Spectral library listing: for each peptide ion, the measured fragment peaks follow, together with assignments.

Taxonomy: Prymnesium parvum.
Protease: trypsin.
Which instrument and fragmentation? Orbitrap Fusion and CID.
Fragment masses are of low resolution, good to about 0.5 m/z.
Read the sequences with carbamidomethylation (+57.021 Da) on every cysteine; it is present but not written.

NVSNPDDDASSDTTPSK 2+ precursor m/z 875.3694
283.21  13 = b3-H2O | 331.28  20 = y3 | 383.12  14 | 416.99  12 | 426.14  17 |
432.16  16 = y4 | 497.35  27 | 631.52  16 | 648.70  17 | 668.48  42 = y13++ |
679.40  20 | 684.51  18 | 687.14  15 | 688.41  13 | 692.53  13 |
704.40  17 | 725.31  61 = y14++ or b7-NH3 | 745.16  18 | 750.69  17 | 761.74  24 |
771.35  15 | 774.35  20 | 778.93  16 | 780.51  29 | 791.48  24 |
792.22  13 | 793.91  19 | 795.49  14 | 812.92  13 | 820.80  17 |
822.37  43 = y8 | 826.65  49 | 834.05  14 | 836.08  13 | 839.15  14 = b8-H2O |
843.41  32 | 848.55  13 | 850.17  15 | 856.78  12 | 857.35  100 = b8 |
862.36  17 | 865.68  13 | 866.94  15 | 883.27  14 | 893.34  17 = y9 |
930.25  13 | 947.82  13 | 975.46  22 | 1005.31  16 | 1017.34  13 |
1037.31  35 | 1043.45  16 | 1063.36  14 | 1102.31  14 = b11 | 1122.12  28 |
1233.56  14 | 1264.54  17 | 1273.91  39 | 1297.99  16 | 1318.88  17 |
1335.46  91 = y13 | 1378.24  16 | 1419.40  25 = b14 | 1536.57  37 = y15
Assignment confidence: very high

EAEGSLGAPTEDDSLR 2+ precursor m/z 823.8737
312.10  4 = b3-H2O | 348.06  3 | 366.21  4 | 375.19  5 = y3 | 378.33  3 |
395.27  3 | 400.28  7 | 423.07  5 | 426.20  3 | 438.21  6 |
485.98  3 | 512.11  3 | 551.18  7 | 559.08  3 | 569.17  7 = b6-H2O |
587.02  6 | 587.46  4 | 619.16  3 | 626.27  17 = b7-H2O | 630.81  4 |
644.18  7 = b7 | 644.52  3 | 678.75  7 | 679.46  13 | 687.43  4 |
697.24  17 = b8-H2O | 706.21  3 | 710.38  4 | 710.73  3 | 715.32  18 = b8 |
715.73  4 | 721.70  3 | 734.40  4 = y6 | 748.79  4 | 750.90  3 |
759.81  5 | 766.30  3 | 774.43  5 | 775.41  3 | 779.44  13 |
787.48  5 | 795.60  20 | 796.84  5 | 797.53  3 | 803.43  6 |
805.55  27 | 806.32  66 | 807.05  7 | 811.64  5 | 814.41  11 |
814.94  19 = prec-H2O++ | 842.38  4 | 843.40  4 | 932.05  4 | 932.55  100 = y8 |
1003.47  7 = y9 | 1060.57  42 = y10 | 1173.58  19 = y11 | 1223.58  6 | 1260.52  4 = y12 |
1280.69  12 | 1317.55  3 = y13 | 1318.38  4 | 1394.04  4
Assignment confidence: very high

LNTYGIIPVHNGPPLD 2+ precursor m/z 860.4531
361.22  4 | 441.31  8 = y4 | 446.40  4 | 586.20  4 | 600.31  5 |
601.42  5 | 603.15  4 | 616.25  3 | 618.35  4 | 626.29  3 |
634.45  6 = a6 | 644.27  6 | 645.36  9 = b6-NH3 | 646.31  4 = b6-NH3 isotope | 662.43  7 = b6 |
689.34  4 | 710.44  4 | 719.92  3 | 747.43  7 = a7 | 749.41  6 = y7 |
750.49  4 | 752.96  5 | 755.50  6 | 757.50  16 = b7-H2O | 758.48  45 = b7-NH3 |
759.51  9 = b7-NH3 isotope | 761.59  5 | 768.35  4 | 775.41  19 = b7 | 780.30  4 |
784.47  4 | 791.41  5 | 793.83  4 | 794.39  8 | 811.36  3 |
818.60  3 | 833.80  4 | 838.43  4 | 842.71  12 | 851.84  38 = prec-H2O++ |
874.30  6 | 877.42  5 | 878.36  3 | 886.58  4 | 900.71  3 |
945.51  100 = y9 | 946.43  26 = y9 isotope | 971.71  5 = b9 | 973.35  4 | 1023.52  5 |
1035.57  3 | 1046.67  5 | 1047.49  3 | 1058.52  26 = y10 | 1059.61  11 = y10 isotope |
1135.48  3 | 1147.67  3 | 1166.15  3 | 1171.44  4 | 1194.12  3 |
1228.57  7 | 1229.66  5 | 1263.46  3 | 1279.58  3
Assignment confidence: very high

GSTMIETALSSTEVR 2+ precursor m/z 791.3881
274.20  21 = y2 | 342.30  15 | 359.20  10 = b4-H2O | 404.27  10 | 405.15  11 |
426.06  9 | 488.31  13 | 490.22  13 = b5 | 504.28  28 = y4 | 505.24  27 |
591.37  60 = y5 | 592.35  50 | 601.30  10 = b6-H2O | 604.51  10 | 619.33  10 = b6 |
621.28  12 | 643.30  12 | 678.41  88 = y6 | 679.35  78 | 679.83  13 |
680.46  54 | 681.35  10 | 686.94  10 | 708.29  9 | 720.27  13 = b7 |
722.22  13 | 756.57  18 | 757.28  26 | 761.85  9 | 765.31  14 |
765.80  15 | 773.32  16 = b8-H2O | 774.42  64 = y7-NH3 | 775.06  54 | 775.56  36 |
776.27  16 | 783.40  100 | 783.97  54 | 862.52  11 = y8 | 863.54  17 |
886.32  11 | 887.42  23 | 888.30  14 | 904.29  22 | 905.47  41 |
906.38  44 | 906.89  9 | 963.45  16 = y9 | 964.39  14 | 964.71  10 |
965.67  21 | 973.41  11 = b10-H2O | 975.54  13 | 992.48  25 | 993.47  38 |
1092.65  17 = y10 | 1093.65  30 | 1094.59  62 | 1106.57  19 | 1107.57  26 |
1163.50  11 | 1206.67  9 | 1207.59  10 | 1409.61  26
Assignment confidence: very high